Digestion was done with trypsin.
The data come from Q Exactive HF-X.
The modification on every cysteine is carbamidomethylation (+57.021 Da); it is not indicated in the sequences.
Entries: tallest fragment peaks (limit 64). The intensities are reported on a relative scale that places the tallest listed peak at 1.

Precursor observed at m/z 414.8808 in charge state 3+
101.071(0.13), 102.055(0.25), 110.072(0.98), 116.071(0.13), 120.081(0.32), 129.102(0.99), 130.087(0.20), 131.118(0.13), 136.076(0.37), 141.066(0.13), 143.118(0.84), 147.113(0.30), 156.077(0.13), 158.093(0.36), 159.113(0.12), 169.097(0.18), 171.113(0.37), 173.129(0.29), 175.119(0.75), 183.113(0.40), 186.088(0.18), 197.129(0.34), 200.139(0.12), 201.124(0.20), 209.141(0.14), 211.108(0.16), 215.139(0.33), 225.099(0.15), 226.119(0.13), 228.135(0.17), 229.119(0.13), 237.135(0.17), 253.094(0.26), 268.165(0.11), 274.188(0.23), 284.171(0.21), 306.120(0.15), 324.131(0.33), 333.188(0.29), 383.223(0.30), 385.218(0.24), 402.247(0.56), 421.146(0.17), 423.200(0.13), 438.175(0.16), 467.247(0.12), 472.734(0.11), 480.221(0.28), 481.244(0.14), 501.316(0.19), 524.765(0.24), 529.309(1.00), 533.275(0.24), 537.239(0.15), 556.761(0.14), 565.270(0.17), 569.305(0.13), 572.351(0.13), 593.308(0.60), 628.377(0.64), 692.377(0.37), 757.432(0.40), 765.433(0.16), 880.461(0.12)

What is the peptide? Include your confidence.
LNADHVIM[+15.9949]GTR
P(correct): 0.99
Not ruled out: none

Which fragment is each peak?
529.309  y5-CH4SO
110.072  Imm-H
175.119  y1
628.377  y6-CH4SO
593.308  y5
692.377  y6
158.093  y1-NH3
324.131  int(ADH)
333.188  y3
480.221  y4
533.275  y10-CH4SO^2+
565.270  y10^2+
228.135  b2
765.433  y7-CH4SO
211.108  b2-NH3
438.175  int(NADH)
556.761  y10-NH3^2+
423.200  int(ADHV)
880.461  y8-CH4SO
200.139  a2
472.734  y8^2+

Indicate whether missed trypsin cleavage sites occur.
Count: 0.

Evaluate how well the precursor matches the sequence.
Compared with the calculated m/z (414.8802), the error amounts to +1.5 ppm.

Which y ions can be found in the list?
y1, y3, y4, y5, y6, y8 and y10.

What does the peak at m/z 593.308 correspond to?
m/z 593.308 is identified as y5, representing the last 5 residues (IMGTR), charge 1+.